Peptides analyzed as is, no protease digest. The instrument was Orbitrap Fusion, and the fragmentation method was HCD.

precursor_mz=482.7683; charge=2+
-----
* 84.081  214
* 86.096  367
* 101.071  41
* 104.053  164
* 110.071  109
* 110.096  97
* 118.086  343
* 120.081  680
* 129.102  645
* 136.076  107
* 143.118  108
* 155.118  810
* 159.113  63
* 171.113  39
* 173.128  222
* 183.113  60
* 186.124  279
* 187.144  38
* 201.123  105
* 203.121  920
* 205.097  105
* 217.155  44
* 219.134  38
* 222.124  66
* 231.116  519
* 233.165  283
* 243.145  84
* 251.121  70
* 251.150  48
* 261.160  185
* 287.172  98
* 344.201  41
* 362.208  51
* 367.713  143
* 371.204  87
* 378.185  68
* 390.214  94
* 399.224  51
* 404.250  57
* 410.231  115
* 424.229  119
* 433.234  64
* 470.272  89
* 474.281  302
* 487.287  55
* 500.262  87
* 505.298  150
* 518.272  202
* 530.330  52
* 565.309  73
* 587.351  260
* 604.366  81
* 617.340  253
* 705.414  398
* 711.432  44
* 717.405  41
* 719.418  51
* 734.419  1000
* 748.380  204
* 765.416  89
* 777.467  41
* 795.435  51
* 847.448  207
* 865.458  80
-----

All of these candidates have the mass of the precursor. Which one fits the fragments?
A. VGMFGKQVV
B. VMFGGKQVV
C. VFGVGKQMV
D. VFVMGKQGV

It's B: VMFGGKQVV. Matched b and y ions by option: 8 for A, 13 for B, 5 for C and 5 for D.

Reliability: 99%
Annotated peaks:
734.419  y7
203.121  a2
120.081  immonium F
231.116  b2
118.086  y1
186.124  int GK
587.351  y6
84.081  immonium K-NH3
847.448  b8
748.380  b7
104.053  immonium M
367.713  y7++
424.229  b8++
205.097  int FG
390.214  int FGGK
371.204  int GGKQ
243.145  int GGK
865.458  y8
378.185  b3
433.234  y8++
530.330  y5
217.155  y2
101.071  immonium Q
Probable co-eluting peptide: FLTVTGKTV/2 at m/z 483.29, with y2 219.134, b2 261.160, b3 362.208, y4 404.250, y5 505.298, y6 604.366, y7 705.414